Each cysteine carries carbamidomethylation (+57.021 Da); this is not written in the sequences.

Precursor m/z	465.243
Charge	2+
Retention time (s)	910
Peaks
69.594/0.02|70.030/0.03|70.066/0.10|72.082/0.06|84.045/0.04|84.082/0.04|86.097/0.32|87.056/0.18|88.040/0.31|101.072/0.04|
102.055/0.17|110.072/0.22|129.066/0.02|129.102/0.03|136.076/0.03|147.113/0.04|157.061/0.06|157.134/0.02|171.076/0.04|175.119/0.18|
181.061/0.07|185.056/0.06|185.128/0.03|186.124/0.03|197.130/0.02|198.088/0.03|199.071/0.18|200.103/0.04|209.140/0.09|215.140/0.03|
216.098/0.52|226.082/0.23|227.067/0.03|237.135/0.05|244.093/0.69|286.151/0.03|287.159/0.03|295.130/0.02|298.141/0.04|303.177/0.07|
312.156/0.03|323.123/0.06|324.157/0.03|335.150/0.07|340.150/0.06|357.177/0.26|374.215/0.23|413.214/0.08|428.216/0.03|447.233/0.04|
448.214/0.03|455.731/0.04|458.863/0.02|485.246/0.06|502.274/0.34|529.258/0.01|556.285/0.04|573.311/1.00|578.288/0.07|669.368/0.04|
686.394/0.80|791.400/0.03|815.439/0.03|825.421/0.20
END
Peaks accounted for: 84.05 is immonium E-H2O | 86.10 is immonium L/I | 87.06 is a1+ | 101.07 is immonium Q | 102.06 is immonium E | 157.13 is internal-LA-CO | 175.12 is y1+ | 185.13 is internal-LA | 200.10 is internal-AQ | 216.10 is a2+ | 226.08 is b2-H2O+ | 227.07 is b2-NH3+ | 244.09 is b2+ | 286.15 is y2-NH3+ | 287.16 is y5++ | 303.18 is y2+ | 340.15 is b3-NH3+ | 357.18 is b3+ | 374.22 is y3+ | 428.22 is b4+ | 485.25 is y4-NH3+ | 502.27 is y4+ | 556.29 is y5-NH3+ | 573.31 is y5+ | 669.37 is y6-NH3+ | 686.39 is y6+ | 815.44 is y7+
Best match: NELAQAQR - good, 90% or DQIAQAQR - speculative, 10%
Another sequence also explains some of the peaks.
Modified residues: none; Share of listed intensity explained: 70%; Backbone bonds with an ion: 7 of 7; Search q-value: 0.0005; Neutral mass: 928.471 Da

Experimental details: The sample material stems from Methylocystis hydrogenophila. The study tests whether the type IIa methanotroph Methylocystis sp. strain SC2 can use hydrogen together with methane to raise biomass and protein yield. Cultures were grown at different CH4/O2 ratios with or without added H2, and their proteomes were compared by label-free proteomics. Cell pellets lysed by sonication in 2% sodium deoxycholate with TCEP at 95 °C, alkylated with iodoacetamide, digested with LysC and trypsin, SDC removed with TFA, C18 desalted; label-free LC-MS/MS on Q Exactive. Experimental condition: strain: SC2; material: cells. Digest: trypsin. The mass spectrometer used for acquisition was Q Exactive.